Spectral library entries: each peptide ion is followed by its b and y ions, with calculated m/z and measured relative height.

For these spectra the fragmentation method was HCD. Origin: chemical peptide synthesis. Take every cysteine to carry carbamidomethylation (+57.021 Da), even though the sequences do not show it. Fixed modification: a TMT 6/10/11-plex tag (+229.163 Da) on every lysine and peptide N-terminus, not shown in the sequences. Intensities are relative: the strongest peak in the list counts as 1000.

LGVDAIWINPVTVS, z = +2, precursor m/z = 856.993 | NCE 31
205.118 = 20 [y2]
306.166 = 40 [y3]
343.254 = 20 [b1]
499.344 = 40 [b3]
502.287 = 160 [y5]
614.371 = 130 [b4]
616.330 = 30 [y6]
685.408 = 210 [b5]
798.492 = 1000 [b6]
984.572 = 590 [b7]
1097.656 = 520 [b8]
1211.699 = 770 [b9]
1407.820 = 20 [b11]

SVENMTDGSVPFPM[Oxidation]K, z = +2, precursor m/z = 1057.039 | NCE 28
317.202 = 234 [b1]
376.276 = 390 [y1]
416.271 = 247 [b2]
523.311 = 26 [y2]
545.313 = 364 [b3]
620.364 = 688 [y3]
659.356 = 299 [b4]
767.432 = 52 [y4]
790.397 = 312 [b5]
864.485 = 831 [y5]
891.444 = 195 [b6]
963.553 = 65 [y6]
1006.471 = 909 [b7]
1050.586 = 26 [y7]
1063.493 = 156 [b8]
1107.607 = 221 [y8]
1150.525 = 675 [b9]
1222.634 = 117 [y9]
1249.593 = 1000 [b10]
1323.682 = 65 [y10]
1346.646 = 52 [b11]
1454.722 = 26 [y11]
1493.714 = 299 [b12]
1568.765 = 39 [y12]
1697.808 = 26 [y13]

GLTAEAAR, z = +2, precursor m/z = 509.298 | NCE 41
175.119 = 1000 [y1]
246.156 = 90 [y2]
287.192 = 220 [b1]
317.193 = 440 [y3]
400.276 = 180 [b2]
446.236 = 50 [y4]
501.323 = 320 [b3]
517.273 = 100 [y5]
572.361 = 520 [b4]
618.321 = 130 [y6]
701.403 = 960 [b5]
731.405 = 80 [y7]
772.440 = 370 [b6]

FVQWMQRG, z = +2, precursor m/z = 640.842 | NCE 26
232.140 = 60 [y2]
360.199 = 110 [y3]
377.239 = 600 [b1]
476.307 = 450 [b2]
491.239 = 110 [y4]
603.326 = 1000 [b7^2+]
604.366 = 750 [b3]
677.319 = 180 [y5]
790.445 = 390 [b4]
805.377 = 260 [y6]
904.446 = 320 [y7]
921.485 = 380 [b5]
1049.544 = 70 [b6]

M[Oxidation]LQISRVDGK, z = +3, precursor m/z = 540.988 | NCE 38
376.276 = 61 [y1]
377.206 = 82 [b1]
402.250 = 82 [y5^2+]
433.297 = 1000 [y2]
445.766 = 61 [y6^2+]
487.786 = 61 [b6^2+]
490.290 = 82 [b2]
502.309 = 102 [y7^2+]
548.324 = 571 [y3]
566.338 = 163 [y8^2+]
594.834 = 163 [b8^2+]
618.348 = 122 [b3]
622.880 = 326 [y9^2+]
647.393 = 326 [y4]
731.432 = 41 [b4]

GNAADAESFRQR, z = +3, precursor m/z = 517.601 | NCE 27
175.119 = 59 [y1]
347.193 = 235 [y5^2+]
447.233 = 1000 [y7^2+]
658.336 = 294 [b5]

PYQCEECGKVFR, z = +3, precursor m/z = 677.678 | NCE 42
175.119 = 1000 [y1]
322.187 = 220 [y2]
327.223 = 50 [b1]
418.271 = 90 [y5^2+]
421.256 = 160 [y3]
490.286 = 720 [b2]
498.287 = 240 [y6^2+]
562.808 = 160 [y7^2+]
618.345 = 640 [b3]
627.329 = 50 [y8^2+]
707.344 = 110 [y9^2+]
771.374 = 90 [y10^2+]
778.376 = 240 [b4]
778.514 = 30 [y4]
805.889 = 160 [b9^2+]
835.535 = 110 [y5]
852.905 = 80 [y11^2+]
907.418 = 240 [b5]
928.957 = 140 [b11^2+]
995.566 = 130 [y6]
1036.461 = 120 [b6]
1124.608 = 110 [y7]
1196.491 = 40 [b7]
1413.682 = 120 [y9]
1541.740 = 60 [y10]
1704.804 = 90 [y11]

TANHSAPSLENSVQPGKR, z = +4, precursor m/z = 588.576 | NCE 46
175.119 = 90 [y1]
327.182 = 220 [b4^2+]
331.218 = 90 [b1]
343.729 = 50 [y4^2+]
370.698 = 120 [b5^2+]
402.255 = 200 [b2]
457.293 = 30 [y6^2+]
498.259 = 20 [b8^2+]
500.809 = 30 [y7^2+]
516.298 = 1000 [b3]
557.830 = 90 [y8^2+]
622.351 = 80 [y9^2+]
653.357 = 50 [b4]
678.893 = 50 [y10^2+]
686.451 = 130 [y4]
722.409 = 100 [y11^2+]
740.389 = 50 [b5]
770.936 = 100 [y12^2+]
811.426 = 30 [b6]
814.510 = 30 [y5]
913.578 = 20 [y6]
1000.610 = 20 [y7]
1114.653 = 30 [y8]

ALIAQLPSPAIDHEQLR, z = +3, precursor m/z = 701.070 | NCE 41
175.119 = 140 [y1]
288.203 = 40 [y2]
301.207 = 250 [b1]
341.685 = 60 [y5^2+]
399.199 = 30 [y6^2+]
414.291 = 700 [b2]
416.262 = 130 [y3]
455.741 = 40 [y7^2+]
491.259 = 60 [y8^2+]
527.375 = 1000 [b3]
539.786 = 120 [y9^2+]
545.304 = 110 [y4]
583.302 = 30 [y10^2+]
598.413 = 910 [b4]
682.363 = 780 [y5]
726.471 = 860 [b5]
797.390 = 230 [y6]
839.555 = 140 [b6]
910.474 = 130 [y7]
981.511 = 120 [y8]
1023.640 = 10 [b8]
1078.564 = 210 [y9]
1165.596 = 90 [y10]
1262.649 = 220 [y11]